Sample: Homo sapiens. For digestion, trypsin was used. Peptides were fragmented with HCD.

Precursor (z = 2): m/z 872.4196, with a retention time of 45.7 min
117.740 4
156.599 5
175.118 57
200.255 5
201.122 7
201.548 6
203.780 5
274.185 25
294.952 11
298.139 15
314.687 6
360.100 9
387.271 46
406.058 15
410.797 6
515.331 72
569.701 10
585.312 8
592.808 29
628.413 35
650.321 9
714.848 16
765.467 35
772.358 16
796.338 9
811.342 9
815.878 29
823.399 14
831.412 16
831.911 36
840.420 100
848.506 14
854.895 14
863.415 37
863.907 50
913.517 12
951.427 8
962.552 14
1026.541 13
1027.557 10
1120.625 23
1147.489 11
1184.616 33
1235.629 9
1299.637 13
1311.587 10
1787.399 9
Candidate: LSDEDGTNM(ox)HLQLVR
Match confidence: 99%
Chemical formula: C71H118N22O27S | Precursor mass error: -0.6 ppm | Explained intensity: 71% | Bond coverage: 12 of 14 | Protein match: N-terminal EF-hand calcium-binding protein 2 (NECAB2, Q7Z6G3) | Protein's organism: Homo sapiens | Neutral mass: 1742.825 Da | Order taken from the database: G6-T7, N8-M9
Explained peaks: 175.12 (y1); 274.19 (y2); 387.27 (y3); 515.33 (y4); 628.41 (y5); 765.47 (y6); 1026.54 (y8); 1184.62 (y10); 592.81 (y10(2+)); 1299.64 (y11); 650.32 (y11(2+)); 714.85 (y12(2+)); 772.36 (y13(2+)); 815.88 (y14(2+)); 201.12 (b2); 848.51 (y7-64); 962.55 (y8-64); 298.14 (b3-18); 840.42 (precursor-64(2+)); 863.42 (precursor-18(2+)); 863.91 (precursor-17(2+)); 360.10 (internal-DED)